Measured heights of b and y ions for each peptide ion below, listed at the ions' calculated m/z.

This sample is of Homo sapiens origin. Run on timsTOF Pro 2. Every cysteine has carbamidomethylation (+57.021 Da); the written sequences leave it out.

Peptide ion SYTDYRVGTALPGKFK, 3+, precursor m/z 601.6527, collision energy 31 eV
251.103 195 b_2
288.679 152 y_5++
294.181 37 y_2
352.150 54 b_3
422.276 72 y_3
443.209 26 b_7++
467.177 143 b_4
479.298 83 y_4
522.243 144 b_9++
576.350 470 y_5
587.359 144 y_11++
614.304 130 b_11++
668.890 228 y_12++
689.434 145 y_6
691.341 112 b_13++
726.404 104 y_13++
755.388 157 b_14++
760.472 69 y_7
776.928 999 y_14++
786.342 100 b_6
828.923 39 b_15++
858.459 181 y_15++
861.519 31 y_8
885.410 116 b_7
918.541 70 y_9
942.432 11 b_8
1043.479 85 b_9
1114.516 67 b_10
1227.600 73 b_11

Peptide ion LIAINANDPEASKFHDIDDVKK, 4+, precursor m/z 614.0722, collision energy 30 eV
227.175 745 b_2
275.208 311 y_2
298.213 591 b_3
374.276 348 y_3
411.297 271 b_4
485.254 294 y_8++
489.303 170 y_4
525.340 187 b_5
596.377 264 b_6
604.330 204 y_5
622.835 518 y_10++
666.351 361 y_11++
701.870 428 y_12++
717.414 167 y_6
742.891 461 b_14++
766.391 581 y_13++
814.918 999 y_14++
825.446 484 b_8
832.441 414 y_7
868.934 414 b_16++
872.431 190 y_15++
929.453 204 y_16++
964.971 277 y_17++
969.500 374 y_8
1021.993 611 y_18++
1116.568 124 y_9

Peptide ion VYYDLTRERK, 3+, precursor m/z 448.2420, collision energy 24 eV
263.139 203 b_2
401.748 193 y_6++
432.257 15 y_3
459.262 216 y_7++
540.793 999 y_8++
622.325 734 y_9++

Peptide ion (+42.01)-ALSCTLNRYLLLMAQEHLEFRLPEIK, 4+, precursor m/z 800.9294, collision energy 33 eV
227.139 491 b_2
314.171 502 b_3
451.777 519 y_7++
479.742 731 b_8++
486.292 614 y_4
516.298 268 y_8++
575.249 430 b_5
617.816 670 b_10++
641.369 787 y_10++
674.358 497 b_11++
769.920 502 y_12++
802.376 865 b_7
805.438 368 y_13++
870.959 352 y_14++
927.501 999 y_15++
958.477 458 b_8
984.043 447 y_16++
1121.541 463 b_9
1122.116 474 y_18++
1234.625 301 b_10
1281.731 659 y_10
1347.709 290 b_11
1591.833 134 b_13

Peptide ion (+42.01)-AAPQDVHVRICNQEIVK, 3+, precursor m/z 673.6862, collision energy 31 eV
246.181 427 y_2
508.767 229 b_9++
525.230 161 b_5
580.316 444 y_9++
624.299 77 b_6
629.850 458 y_10++
698.380 326 y_11++
702.346 168 b_12++
730.409 340 y_6
747.914 316 y_12++
761.358 541 b_7
805.428 414 y_13++
830.897 235 b_14++
869.457 316 y_14++
887.439 353 b_15++
890.440 340 y_7
917.983 999 y_15++

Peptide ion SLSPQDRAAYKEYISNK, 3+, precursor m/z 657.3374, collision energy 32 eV
288.155 323 b_3
428.220 24 b_8++
441.240 272 y_7++
461.272 162 y_4
522.772 269 y_8++
609.317 275 b_11++
624.335 320 y_5
628.294 183 b_6
671.859 312 y_11++
729.373 315 y_12++
753.378 180 y_6
784.395 229 b_7
793.402 304 y_13++
811.912 334 b_14++
841.928 291 y_14++
881.473 264 y_7
885.444 999 y_15++
912.450 380 b_16++
926.469 118 b_9
941.987 221 y_16++
1089.532 213 b_10
1217.627 202 b_11
1342.711 129 y_11

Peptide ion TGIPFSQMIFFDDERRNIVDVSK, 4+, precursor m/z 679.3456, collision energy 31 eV
333.213 356 y_3
369.213 235 b_4
608.344 706 y_10++
665.857 694 y_11++
723.371 573 y_12++
774.436 554 y_7
870.439 840 y_14++
975.497 573 b_9
992.501 713 y_16++
1056.531 414 y_17++
1100.047 999 y_18++
1173.581 363 y_19++
1215.680 299 y_10